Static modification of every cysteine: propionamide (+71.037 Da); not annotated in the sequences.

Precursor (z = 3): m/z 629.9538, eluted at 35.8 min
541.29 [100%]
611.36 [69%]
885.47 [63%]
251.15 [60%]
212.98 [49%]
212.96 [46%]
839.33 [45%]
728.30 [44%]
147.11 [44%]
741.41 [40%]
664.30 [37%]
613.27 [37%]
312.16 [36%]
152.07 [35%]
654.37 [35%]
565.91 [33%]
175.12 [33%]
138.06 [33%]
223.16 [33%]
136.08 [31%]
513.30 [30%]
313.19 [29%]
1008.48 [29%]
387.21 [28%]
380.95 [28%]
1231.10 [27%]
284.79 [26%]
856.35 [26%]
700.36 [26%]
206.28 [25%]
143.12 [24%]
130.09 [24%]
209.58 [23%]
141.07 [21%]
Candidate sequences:
* GRPMVISSGM[Oxidation]QSM[Oxidation]DTMK (tentative)
* GRPMVISSGM[Oxidation]QSMDTM[Oxidation]K (speculative)
Observed mass: 1886.840 Da
Ions assigned, assuming the first:
b5+ 541.29
b9+ 885.47
y7-NH3+ 839.33
y6+ 728.30
y1+ 147.11
b7+ 741.41
y6-CH4SO+ 664.30
b6+ 654.37
y7+ 856.35
y1-NH3+ 130.09

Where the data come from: Sample: Bos taurus. Sample conditions: strain: German Holstein; material: kidney cortex and medulla; medium: total mixed ration, 15% crude protein. The protease used was trypsin. Mass spectrometer: Q Exactive HF.